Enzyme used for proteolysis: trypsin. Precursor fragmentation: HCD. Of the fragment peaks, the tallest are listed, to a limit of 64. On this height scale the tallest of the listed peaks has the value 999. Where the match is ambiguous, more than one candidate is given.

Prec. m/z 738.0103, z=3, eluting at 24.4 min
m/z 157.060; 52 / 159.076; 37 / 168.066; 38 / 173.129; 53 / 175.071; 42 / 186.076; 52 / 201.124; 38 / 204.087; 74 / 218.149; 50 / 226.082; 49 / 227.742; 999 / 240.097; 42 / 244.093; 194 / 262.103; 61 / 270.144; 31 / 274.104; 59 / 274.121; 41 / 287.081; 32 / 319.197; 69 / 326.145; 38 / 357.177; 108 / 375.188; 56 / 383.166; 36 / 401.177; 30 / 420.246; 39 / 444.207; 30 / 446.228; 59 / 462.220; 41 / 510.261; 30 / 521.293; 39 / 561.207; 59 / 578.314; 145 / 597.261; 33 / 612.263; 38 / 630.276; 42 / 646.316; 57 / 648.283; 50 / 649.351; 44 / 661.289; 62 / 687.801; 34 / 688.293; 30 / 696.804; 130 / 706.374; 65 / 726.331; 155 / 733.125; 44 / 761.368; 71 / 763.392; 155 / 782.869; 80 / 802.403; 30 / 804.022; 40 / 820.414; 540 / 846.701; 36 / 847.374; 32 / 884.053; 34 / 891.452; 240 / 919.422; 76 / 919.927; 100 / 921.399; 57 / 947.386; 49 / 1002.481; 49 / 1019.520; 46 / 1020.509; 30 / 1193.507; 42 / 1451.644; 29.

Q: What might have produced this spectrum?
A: SSSISGEIC[Carbamidomethyl]GSQQAGGGAGTTTAK - 99%

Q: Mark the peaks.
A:
b2-H2O: 157.060
int(GT): 159.076
b2: 175.071
y2-NH3: 201.124
y2: 218.149
b3-H2O: 244.093
b3: 262.103
int(SGE): 274.104
int(IC[Carbamidomethyl]): 274.121
y3: 319.197
b4-H2O: 357.177
b4: 375.188
int(GSQQ): 401.177
y4: 420.246
b5-H2O: 444.207
y11 2+: 446.228
b5: 462.220
y12 2+: 510.261
y5: 521.293
y6: 578.314
b7-H2O: 630.276
y15 2+: 646.316
b7: 648.283
y7: 649.351
y8: 706.374
y16 2+: 726.331
b8: 761.368
y9: 763.392
y17 2+: 782.869
y10-H2O: 802.403
y10: 820.414
y11: 891.452
y20 2+: 919.422
y20 2+ iso1: 919.927
b9: 921.399
y12-NH3: 1002.481
y12: 1019.520
b12: 1193.507
y16: 1451.644

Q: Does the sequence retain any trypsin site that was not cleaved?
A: None were missed.

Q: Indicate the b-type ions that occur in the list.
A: b2, b3, b4, b5, b7, b8, b9 and b12.